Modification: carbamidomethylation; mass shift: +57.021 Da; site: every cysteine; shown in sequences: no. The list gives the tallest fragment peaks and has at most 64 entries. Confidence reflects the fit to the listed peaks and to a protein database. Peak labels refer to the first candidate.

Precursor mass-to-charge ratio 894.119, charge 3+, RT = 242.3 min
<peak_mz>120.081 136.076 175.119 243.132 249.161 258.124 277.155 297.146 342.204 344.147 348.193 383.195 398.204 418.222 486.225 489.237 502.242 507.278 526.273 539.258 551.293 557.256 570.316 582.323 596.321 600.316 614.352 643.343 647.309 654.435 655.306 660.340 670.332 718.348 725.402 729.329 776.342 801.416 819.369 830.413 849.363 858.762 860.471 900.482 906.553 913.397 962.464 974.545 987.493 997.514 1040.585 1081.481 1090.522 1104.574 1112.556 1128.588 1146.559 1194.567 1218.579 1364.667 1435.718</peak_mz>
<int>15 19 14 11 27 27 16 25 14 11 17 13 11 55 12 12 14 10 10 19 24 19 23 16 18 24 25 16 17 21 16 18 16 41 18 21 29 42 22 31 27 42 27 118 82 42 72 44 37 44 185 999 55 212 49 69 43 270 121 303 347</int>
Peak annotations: 175.119 is y1, 243.132 is int. LE, 258.124 is y4-H2O 2+, 418.222 is y3, 557.256 is b6-H2O, 718.348 is y13 2+, 776.342 is y6, 913.397 is y7, 1081.481 is y9, 1146.559 is b13, 1194.567 is y10, 1364.667 is y12, 1435.718 is y13
Proposed sequence: ASSSLEAITGAASVAGLLPAHNEDGWR
Conf.: 90%
PTMs: none
Elemental formula: C115H182N34O40
Theoretical neutral mass: 2679.3253 Da
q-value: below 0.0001

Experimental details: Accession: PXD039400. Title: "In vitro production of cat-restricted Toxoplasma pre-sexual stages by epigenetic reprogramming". Species in the dataset: Homo sapiens and Toxoplasma gondii RH. Experimental condition: strain: RH AP2XII-1 mAID / AP2XI-2 mAID; material: infected human foreskin fibroblast cells; genotype: AP2XII-1 and AP2XI-2 conditional double knockdown (auxin-inducible degron); treatment: indole-3-acetic acid (AP2 depletion); time: 48 h; medium: DMEM with 10% fetal bovine serum. Enzyme used for proteolysis: trypsin. Acquisition instrument: Q Exactive HF.